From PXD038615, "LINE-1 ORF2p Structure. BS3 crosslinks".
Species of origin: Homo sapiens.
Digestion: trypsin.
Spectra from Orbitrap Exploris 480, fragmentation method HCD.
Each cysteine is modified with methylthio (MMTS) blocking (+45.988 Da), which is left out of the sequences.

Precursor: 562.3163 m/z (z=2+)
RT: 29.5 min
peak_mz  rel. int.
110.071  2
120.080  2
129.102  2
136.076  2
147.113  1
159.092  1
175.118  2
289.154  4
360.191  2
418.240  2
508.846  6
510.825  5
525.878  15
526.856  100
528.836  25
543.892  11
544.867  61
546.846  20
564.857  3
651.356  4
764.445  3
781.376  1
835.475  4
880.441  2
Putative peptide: (+27.99)-FIALNAYKR, low
Precursor neutral mass: 1122.618 Da
Labelled peaks: 120.080 = Imm-F, 136.076 = Imm-Y, 175.118 = y1+, 289.154 = b2+, 360.191 = b3+, 418.240 = y7++, 651.356 = y5+, 764.445 = y6+, 835.475 = y7+